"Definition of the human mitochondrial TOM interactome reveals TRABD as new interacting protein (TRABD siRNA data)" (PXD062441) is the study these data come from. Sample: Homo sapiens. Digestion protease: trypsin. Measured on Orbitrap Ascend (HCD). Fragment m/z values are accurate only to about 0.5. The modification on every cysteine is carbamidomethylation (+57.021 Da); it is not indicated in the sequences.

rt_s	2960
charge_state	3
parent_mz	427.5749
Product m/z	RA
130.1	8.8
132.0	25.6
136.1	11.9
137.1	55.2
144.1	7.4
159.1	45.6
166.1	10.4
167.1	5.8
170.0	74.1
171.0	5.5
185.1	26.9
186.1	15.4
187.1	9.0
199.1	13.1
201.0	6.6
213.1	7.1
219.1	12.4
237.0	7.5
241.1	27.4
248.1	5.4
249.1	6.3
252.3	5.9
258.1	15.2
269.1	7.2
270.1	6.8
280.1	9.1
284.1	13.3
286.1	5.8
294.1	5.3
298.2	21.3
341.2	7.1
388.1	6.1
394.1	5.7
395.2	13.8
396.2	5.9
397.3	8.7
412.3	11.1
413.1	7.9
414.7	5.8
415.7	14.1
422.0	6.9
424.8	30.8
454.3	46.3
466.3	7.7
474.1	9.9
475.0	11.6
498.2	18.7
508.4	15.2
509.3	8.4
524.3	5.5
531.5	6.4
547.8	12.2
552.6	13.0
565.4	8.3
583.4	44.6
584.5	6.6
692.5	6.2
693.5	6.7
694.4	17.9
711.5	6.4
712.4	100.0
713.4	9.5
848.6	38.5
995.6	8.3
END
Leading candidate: WVFK[Label:13C(6)15N(2)]EEGVLR[Label:13C(6)15N(4)], 99%
Modifications: a heavy SILAC label on K4 and a heavy SILAC label on R10; Mass error: -1.2 ppm; Explained intensity: 50%; Bonds covered: 9 of 9; From protein: Dolichyl-diphosphooligosaccharide--protein glycosyltransferase 48 kDa subunit (DDOST, P39656); Protein positions: 298-307; Organism: Homo sapiens; Precursor neutral mass: 1279.703 Da
Ion assignments:
ion	m/z
W immonium	159.1
y1	185.1
y3 2+	199.1
a2	258.1
y2-H2O	280.1
b2	286.1
y2	298.2
y3	397.3
y7-H2O 2+	415.7
y7 2+	424.8
y4	454.3
y8 2+	498.2
y9 2+	547.8
y5-H2O	565.4
y5	583.4
y5 isotope	584.5
y6-H2O	694.4
y6	712.4
y6 isotope	713.4
y7	848.6
y8	995.6